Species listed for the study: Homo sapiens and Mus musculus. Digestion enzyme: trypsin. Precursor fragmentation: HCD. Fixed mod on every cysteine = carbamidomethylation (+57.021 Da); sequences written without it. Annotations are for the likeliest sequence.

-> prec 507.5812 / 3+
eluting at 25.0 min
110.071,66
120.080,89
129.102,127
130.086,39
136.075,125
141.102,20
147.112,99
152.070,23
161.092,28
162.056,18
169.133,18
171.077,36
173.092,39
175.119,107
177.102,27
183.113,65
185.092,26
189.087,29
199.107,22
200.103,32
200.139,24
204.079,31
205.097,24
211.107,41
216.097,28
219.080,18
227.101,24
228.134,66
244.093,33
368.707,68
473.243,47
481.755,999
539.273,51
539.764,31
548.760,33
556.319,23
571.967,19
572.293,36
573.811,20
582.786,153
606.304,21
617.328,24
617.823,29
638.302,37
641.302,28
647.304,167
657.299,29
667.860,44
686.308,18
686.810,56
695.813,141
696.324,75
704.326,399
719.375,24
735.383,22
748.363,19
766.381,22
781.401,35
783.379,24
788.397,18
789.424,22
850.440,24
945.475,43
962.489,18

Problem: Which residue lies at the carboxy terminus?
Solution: R (arginine).

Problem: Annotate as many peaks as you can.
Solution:
175.119 y1+ +R
368.707 y5++
481.755 y7++ +PE
539.273 y8++ +D
582.786 y9++ +S
647.304 y10++ +E
704.326 y11++ +N
228.134 b2+ +IN
556.319 y4-NH3+
719.375 y5-NH3+
945.475 y7-NH3+
473.243 y7-NH3++
638.302 y10-H2O++
695.813 y11-NH3++
211.107 b2-NH3+
200.139 a2+
199.107 PE-CO internal
216.097 NE-CO internal
227.101 PE internal
244.093 NE internal
788.397 PEYLRE internal
136.075 Y immonium

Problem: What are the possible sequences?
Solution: INESDPEYLRER - almost certain, 99%